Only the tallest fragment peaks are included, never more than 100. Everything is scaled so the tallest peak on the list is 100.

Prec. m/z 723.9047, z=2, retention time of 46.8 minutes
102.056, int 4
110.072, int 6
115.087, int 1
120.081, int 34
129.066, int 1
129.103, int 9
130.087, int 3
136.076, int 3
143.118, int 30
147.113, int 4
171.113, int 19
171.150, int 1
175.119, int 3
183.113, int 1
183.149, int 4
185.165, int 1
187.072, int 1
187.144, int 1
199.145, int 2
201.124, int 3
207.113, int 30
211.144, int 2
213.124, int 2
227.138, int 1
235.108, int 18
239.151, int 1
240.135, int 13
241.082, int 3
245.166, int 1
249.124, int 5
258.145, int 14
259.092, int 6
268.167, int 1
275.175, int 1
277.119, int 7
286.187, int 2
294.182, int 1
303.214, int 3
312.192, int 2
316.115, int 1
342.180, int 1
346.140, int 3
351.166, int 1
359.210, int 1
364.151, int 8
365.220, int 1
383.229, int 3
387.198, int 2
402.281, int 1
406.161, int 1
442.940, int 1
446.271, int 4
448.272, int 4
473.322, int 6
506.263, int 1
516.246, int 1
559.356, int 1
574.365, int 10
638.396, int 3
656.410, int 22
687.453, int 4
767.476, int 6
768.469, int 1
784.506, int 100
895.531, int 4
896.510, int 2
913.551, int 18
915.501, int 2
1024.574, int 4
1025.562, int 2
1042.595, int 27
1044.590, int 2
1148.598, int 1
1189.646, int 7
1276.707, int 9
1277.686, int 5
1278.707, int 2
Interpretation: GLSFEEPLTAVRK (99%)
Modified residues: none; Monoisotopic mass: 1445.7878 Da; Explained intensity: 85%; Cleavages seen: 11 of 12; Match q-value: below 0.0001; From protein: 5'-nucleotidase, C-terminal domain protein (Modular protein) (FUT82_02800, A0A0B7GW18); Residues: 223-235; Order not shown by the fragments: G1-L2
Peak annotations: imm(E) (102.056) | imm(F) (120.081) | y1-18 (129.103) | y1-17 (130.087) | a2 (143.118) | y1 (147.113) | b2 (171.113) | internal LS-18 (183.113) | internal PL-28 (183.149) | internal LS (201.124) | internal SF-28 (207.113) | internal PL (211.144) | internal SF (235.108) | b3-18 (240.135) | internal EE-18 (241.082) | internal FE-28 (249.124) | b3 (258.145) | internal EE (259.092) | internal FE (277.119) | y2-17 (286.187) | internal PLT-18 (294.182) | y2 (303.214) | internal PLT (312.192) | internal SFE-18 (346.140) | internal SFE (364.151) | internal PLTA (383.229) | b4-18 (387.198) | y3 (402.281) | internal FEE (406.161) | y8-18^2+ (448.272) | y4 (473.322) | b5-18 (516.246) | y5 (574.365) | internal PLTAVR (638.396) | y6 (687.453) | y7-17 (767.476) | y7 (784.506) | y8-18 (895.531) | y8-17 (896.510) | y8 (913.551) | y9-18 (1024.574) | y9-17 (1025.562) | y9 (1042.595) | y10 (1189.646) | y11 (1276.707)

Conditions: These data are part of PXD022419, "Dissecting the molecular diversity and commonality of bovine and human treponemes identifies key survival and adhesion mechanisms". Sample details: material: cell pellet. Digestion: trypsin. Recorded on Q Exactive.